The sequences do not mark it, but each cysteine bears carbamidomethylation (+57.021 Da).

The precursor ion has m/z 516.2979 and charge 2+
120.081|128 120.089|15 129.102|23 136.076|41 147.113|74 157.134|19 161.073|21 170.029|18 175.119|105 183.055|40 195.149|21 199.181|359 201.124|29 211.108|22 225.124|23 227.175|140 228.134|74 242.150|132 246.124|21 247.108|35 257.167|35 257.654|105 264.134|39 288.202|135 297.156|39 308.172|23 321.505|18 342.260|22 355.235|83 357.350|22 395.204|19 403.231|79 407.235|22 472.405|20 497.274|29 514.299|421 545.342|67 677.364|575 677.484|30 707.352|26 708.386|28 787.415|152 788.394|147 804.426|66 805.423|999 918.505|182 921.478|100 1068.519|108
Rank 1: ILQYPELR (prob. 0.99)
Theoretical neutral mass: 1030.5811 Da; Error: +0.1 ppm; Matched intensity: 73%; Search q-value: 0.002; Precursor neutral mass: 1030.581 Da; Residues whose order the peaks leave open: P5-E6
Annotated peaks: 136.08 -> imm. Y, 175.12 -> y1, 199.18 -> a2, 227.18 -> b2, 242.15 -> internal-LQ, 257.65 -> y4(2+), 288.20 -> y2, 355.24 -> b3, 497.27 -> y4-NH3, 514.30 -> y4, 677.36 -> y5, 787.42 -> y6-H2O, 788.39 -> y6-NH3, 805.42 -> y6, 918.51 -> y7

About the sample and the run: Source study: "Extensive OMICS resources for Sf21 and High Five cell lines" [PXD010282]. The study covers Spodoptera frugiperda and Trichoplusia ni. Sample details: strain: High Five; material: cells; extract: tryptic peptides, high pH reversed-phase prefractionated; method: MaxQuant Andromeda peak list, HCD FTMS. Enzymatic digestion was performed using trypsin. Note that fragments of known charge are reported as if singly charged.